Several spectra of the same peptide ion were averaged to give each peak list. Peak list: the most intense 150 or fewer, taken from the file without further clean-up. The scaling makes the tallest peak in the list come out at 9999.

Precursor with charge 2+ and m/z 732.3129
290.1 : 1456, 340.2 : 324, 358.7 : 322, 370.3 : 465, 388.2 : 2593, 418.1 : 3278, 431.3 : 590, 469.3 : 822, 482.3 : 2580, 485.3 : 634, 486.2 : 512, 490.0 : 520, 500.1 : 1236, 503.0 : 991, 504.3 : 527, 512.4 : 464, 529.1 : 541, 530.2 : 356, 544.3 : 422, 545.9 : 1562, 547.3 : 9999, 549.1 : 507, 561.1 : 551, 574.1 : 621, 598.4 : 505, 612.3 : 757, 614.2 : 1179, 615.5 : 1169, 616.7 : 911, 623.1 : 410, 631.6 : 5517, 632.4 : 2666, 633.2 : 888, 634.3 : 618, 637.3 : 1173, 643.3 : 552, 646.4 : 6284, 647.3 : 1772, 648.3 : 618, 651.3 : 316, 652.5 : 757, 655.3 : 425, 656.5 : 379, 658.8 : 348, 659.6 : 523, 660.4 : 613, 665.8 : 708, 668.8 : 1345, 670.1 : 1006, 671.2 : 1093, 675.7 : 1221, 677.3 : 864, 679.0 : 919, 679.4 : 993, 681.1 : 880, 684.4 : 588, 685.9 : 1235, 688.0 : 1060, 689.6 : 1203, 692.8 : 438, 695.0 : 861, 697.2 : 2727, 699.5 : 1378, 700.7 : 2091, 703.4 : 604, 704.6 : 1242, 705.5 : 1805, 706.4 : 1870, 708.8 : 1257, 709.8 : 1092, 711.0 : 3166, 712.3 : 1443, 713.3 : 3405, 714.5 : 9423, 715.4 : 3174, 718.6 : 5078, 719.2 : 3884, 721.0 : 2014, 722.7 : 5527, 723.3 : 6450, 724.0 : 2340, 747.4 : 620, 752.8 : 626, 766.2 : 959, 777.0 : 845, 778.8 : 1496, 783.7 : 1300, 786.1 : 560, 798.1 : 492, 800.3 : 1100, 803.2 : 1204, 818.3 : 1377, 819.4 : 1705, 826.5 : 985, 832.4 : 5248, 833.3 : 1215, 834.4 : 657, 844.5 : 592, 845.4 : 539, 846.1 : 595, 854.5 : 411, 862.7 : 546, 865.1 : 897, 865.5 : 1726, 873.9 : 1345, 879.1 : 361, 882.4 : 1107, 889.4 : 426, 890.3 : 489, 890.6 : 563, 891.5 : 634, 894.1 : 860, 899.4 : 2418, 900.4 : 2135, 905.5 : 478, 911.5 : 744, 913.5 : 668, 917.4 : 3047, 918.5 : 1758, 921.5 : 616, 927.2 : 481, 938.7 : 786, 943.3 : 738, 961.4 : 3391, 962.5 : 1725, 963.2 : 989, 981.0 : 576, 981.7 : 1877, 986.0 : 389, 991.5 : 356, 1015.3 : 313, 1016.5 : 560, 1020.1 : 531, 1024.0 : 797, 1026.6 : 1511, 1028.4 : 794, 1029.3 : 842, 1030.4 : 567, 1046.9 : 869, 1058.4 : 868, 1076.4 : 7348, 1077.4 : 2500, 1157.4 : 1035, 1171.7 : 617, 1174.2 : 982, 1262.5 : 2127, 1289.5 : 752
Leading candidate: NSWDEWVEQDR
Estimated confidence: high, 99%
Other contenders: none close
Modifications: none
Formula: C63H86N18O23
Calculated monoisotopic mass: 1462.6113 Da
Intensity explained: 36%
Backbone bonds with an ion: 9 of 10
Protein: Chromatin modification-related protein eaf3 (alp13, O13953)
Protein positions: 45-55
Taxon: Schizosaccharomyces pombe
Order taken from the database: N1-S2
Identified fragments: 290.1 -> y2, 418.1 -> y3, 547.3 -> y4, 646.4 -> y5, 832.4 -> y6, 961.4 -> y7, 1076.4 -> y8, 1262.5 -> y9, 631.6 -> y9++, 388.2 -> b3, 818.3 -> b6, 917.4 -> b7, 1289.5 -> b10, 370.3 -> b3-H2O, 485.3 -> b4-H2O, 614.2 -> b5-H2O, 800.3 -> b6-H2O, 899.4 -> b7-H2O, 1028.4 -> b8-H2O, 1157.4 -> b9-NH3, 723.3 -> precursor-H2O++, 647.3 -> y5 isotope, 833.3 -> y6 isotope, 918.5 -> b7 isotope, 962.5 -> y7 isotope, 1077.4 -> y8 isotope

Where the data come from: Sample source (organism): Schizosaccharomyces pombe. Precursors were fragmented using CID. Fragment m/z values are accurate only to about 0.5.